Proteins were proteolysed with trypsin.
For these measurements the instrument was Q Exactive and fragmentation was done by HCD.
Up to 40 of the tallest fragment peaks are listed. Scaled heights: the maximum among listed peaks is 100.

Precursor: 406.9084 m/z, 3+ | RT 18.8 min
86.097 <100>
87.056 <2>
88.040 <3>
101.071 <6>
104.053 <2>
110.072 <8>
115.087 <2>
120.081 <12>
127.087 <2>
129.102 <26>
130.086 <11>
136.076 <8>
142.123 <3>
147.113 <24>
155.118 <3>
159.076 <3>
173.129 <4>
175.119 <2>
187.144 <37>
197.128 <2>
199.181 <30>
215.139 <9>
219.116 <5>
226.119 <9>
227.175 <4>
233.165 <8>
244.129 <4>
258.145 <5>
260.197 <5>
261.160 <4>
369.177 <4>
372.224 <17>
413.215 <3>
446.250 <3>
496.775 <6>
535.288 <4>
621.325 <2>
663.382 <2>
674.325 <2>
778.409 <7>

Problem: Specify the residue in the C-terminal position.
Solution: The residue is lysine (K).

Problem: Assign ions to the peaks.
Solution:
86.10 immonium L/I
88.04 immonium D
101.07 immonium Q
129.10 y1-H2O
130.09 y1-NH3
136.08 immonium Y
147.11 y1
187.14 internal IT-CO
197.13 internal IT-H2O
199.18 a2
215.14 internal IT
226.12 internal PQ
227.18 b2
244.13 internal DK
258.15 y2-NH3
372.22 y3
446.25 y7^2
496.78 y8^2
535.29 y4
663.38 y5
778.41 y6

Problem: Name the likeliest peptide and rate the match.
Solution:
  LITLDKYPQK (almost certain)